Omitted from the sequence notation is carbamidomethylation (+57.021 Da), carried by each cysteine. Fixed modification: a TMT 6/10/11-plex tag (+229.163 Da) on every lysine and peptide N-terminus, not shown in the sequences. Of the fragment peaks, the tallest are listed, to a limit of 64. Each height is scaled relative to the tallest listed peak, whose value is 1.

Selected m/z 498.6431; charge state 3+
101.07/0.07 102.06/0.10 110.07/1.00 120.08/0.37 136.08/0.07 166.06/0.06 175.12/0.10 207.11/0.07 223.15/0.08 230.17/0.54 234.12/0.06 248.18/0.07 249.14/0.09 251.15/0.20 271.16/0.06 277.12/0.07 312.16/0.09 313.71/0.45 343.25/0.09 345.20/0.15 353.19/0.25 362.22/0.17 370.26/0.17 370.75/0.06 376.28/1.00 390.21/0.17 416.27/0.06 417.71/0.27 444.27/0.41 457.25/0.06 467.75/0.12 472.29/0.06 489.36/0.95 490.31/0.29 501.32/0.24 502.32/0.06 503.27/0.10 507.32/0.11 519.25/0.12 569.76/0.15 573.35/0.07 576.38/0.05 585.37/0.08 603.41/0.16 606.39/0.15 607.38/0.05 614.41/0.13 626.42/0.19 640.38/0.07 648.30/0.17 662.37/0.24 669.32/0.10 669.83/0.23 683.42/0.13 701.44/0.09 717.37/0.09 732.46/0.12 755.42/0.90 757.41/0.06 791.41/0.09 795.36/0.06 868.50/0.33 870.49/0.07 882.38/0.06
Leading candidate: DVPVDLHLK
Reliability: secure
Formula: C63[13C]8H118N14[15N]2O18
Calculated monoisotopic mass: 1492.9019 Da
Intensity explained: 53%
Backbone bonds with an ion: 6 of 8
Protein match: BBSome complex member BBS2 (Bbs2, Q99MH9)
Taxon: Rattus norvegicus
Stretches of unproven order: P3-D5
Labelled peaks:
110.07	immonium H
223.15	internal LH-CO
230.17	intact tag
251.15	internal LH
312.16	internal PVD
313.71	y3++
345.20	b1
370.26	y4++
376.28	y1
416.27	a2
444.27	b2
489.36	y2
626.42	y3
755.42	b5
868.50	b6

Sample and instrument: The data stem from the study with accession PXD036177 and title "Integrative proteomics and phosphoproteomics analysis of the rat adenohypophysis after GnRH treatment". Species: Rattus norvegicus. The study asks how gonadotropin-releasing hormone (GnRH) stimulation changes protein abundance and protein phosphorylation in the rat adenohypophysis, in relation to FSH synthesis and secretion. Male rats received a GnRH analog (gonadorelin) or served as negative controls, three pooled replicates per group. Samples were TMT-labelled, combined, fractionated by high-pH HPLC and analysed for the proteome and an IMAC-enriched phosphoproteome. Sample conditions: material: adenohypophysis; multiplexed conditions: negative control and GnRH (gonadorelin) treated. Proteolysis was carried out with trypsin. Fragment spectra were generated by HCD and measured on Q Exactive HF.